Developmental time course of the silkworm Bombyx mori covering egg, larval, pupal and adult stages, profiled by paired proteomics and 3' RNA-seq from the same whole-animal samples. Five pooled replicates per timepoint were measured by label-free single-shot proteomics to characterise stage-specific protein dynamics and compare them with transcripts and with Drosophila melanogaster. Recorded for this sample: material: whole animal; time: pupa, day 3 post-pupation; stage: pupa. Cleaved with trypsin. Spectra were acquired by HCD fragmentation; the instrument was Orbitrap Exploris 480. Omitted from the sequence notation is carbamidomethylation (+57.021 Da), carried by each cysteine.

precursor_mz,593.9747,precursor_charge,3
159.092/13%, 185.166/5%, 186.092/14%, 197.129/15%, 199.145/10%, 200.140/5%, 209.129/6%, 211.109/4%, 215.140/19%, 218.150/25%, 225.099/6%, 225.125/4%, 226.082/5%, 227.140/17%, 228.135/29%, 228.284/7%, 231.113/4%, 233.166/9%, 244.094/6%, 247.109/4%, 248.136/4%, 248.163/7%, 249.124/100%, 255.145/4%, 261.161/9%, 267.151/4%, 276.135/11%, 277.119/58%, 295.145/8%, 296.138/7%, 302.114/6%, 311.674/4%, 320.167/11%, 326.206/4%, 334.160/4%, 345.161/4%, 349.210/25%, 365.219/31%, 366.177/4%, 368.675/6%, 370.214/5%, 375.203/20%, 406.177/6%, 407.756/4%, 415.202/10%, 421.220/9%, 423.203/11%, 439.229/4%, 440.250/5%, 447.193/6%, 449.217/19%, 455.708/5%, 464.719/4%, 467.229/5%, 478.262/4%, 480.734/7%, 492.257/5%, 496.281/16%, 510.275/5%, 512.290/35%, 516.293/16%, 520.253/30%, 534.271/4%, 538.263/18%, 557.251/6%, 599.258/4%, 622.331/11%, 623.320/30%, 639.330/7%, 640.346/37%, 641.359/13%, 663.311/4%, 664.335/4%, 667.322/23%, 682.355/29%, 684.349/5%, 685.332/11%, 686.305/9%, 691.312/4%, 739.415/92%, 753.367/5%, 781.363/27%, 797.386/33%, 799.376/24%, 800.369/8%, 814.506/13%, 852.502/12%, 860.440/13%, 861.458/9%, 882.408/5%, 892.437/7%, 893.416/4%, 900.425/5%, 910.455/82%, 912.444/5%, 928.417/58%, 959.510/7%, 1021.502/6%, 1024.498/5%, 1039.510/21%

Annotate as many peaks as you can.
y2 +AK 218.15 | y3 +F 365.22 | y4 +F 512.29 | y5 +Q 640.35 | y6 +V 739.42 | y6++ 370.21 | y7 +I 852.50 | b4 467.23 | b5 +A 538.26 | b6 +F 685.33 | b7 +N 799.38 | b8 +E 928.42 | y2-H2O 200.14 | y4-NH3++ 248.14 | y5-NH3 623.32 | b2-H2O 225.13 | b4-H2O 449.22 | b5-H2O 520.25 | b6-H2O 667.32 | b6-H2O++ 334.16 | b7-H2O 781.36 | b8-H2O++ 455.71 | a2 215.14 | a4 439.23 | a8 900.43 | int SHA 296.14 | int VQF 375.20 | int QFF 423.20

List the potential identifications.
ELSHAFNEIVQFFAK [firm]

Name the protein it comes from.
Apolipophorins (A0A8R2AHC4), residues 2451 to 2465; the same sequence is also encoded elsewhere (other genes: 2).

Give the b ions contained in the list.
b4, b5, b6, b7 and b8.

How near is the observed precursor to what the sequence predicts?
The computed m/z is 593.9737; the error is therefore +1.7 ppm.